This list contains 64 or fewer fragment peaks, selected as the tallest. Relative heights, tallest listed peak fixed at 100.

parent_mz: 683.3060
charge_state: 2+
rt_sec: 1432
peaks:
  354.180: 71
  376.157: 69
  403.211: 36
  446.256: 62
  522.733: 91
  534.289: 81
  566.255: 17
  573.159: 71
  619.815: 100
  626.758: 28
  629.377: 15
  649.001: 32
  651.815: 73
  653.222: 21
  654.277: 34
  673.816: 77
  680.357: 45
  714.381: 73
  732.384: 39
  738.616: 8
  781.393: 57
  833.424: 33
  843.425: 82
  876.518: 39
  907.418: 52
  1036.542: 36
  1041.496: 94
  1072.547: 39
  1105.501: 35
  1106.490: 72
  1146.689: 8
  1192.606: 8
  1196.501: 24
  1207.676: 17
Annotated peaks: 446.256 [y4+] | 680.357 [y6+] | 843.425 [y7+] | 1105.501 [y9+] | 626.758 [y10++] | 376.157 [b3+]
Peptide candidates:
* LM[Oxidation]DM[Oxidation]YFSGLEK (prob. 99%)
Mods: oxidation on M2 and oxidation on M4
Molecular formula: C60H92N12O20S2
Mass error: -1.3 ppm
Share of listed intensity explained: 20%
Bond coverage: 6 of 10
Observed mass: 1364.597 Da
Order not shown by the fragments: F6-S7, G8-K11

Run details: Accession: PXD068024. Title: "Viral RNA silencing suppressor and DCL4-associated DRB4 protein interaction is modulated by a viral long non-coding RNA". Origin (species): Nicotiana benthamiana. Experimental condition: material: leaf; treatment: TurboID-EYFP-p14 (bait); extract: streptavidin enrichment of biotinylated proteins; dose: 200 µM biotin; time: 40 h post-infiltration plus 6 h biotin; method: timsTOF Pro 2, DDA. Peptides were produced with trypsin as the protease.